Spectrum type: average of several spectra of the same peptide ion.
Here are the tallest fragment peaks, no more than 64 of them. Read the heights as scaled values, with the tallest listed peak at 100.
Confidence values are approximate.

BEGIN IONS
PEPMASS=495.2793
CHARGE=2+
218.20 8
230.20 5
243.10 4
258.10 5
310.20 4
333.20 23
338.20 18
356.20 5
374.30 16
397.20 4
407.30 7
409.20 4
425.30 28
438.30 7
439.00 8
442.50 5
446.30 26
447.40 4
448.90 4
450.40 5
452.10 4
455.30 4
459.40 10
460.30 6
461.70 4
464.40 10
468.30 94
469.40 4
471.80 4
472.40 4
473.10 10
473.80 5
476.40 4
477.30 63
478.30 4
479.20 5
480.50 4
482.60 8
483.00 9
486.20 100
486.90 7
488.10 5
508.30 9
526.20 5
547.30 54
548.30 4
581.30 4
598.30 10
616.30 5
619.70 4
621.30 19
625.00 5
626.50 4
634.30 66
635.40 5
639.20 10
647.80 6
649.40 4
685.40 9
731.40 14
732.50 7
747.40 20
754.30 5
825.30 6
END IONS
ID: ELLSTLDAK (high, 90%); else EILSTLDAK (very low, 5%)
Leucine and isoleucine cannot be told apart here.
Modifications: none
Monoisotopic mass: 988.5441 Da
Share of listed intensity explained: 47%
Backbone bonds with an ion: 6 of 8
Order not shown by the fragments: E1-L2, A8-K9
Peak identities (first sequence): 218.20: y2; 243.10: b2; 333.20: y3; 338.20: b3-18; 356.20: b3; 374.30: y7^2; 425.30: b4-18; 446.30: y4; 447.40: y4 iso1; 486.20: parent-18^2; 526.20: b5-18; 547.30: y5; 548.30: y5 iso1; 616.30: y6-18; 634.30: y6; 635.40: y6 iso1; 747.40: y7

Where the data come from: Taxonomy: Schizosaccharomyces pombe. Ion dissociation was performed by CID. MS2 resolution: low (0.5 m/z tolerance).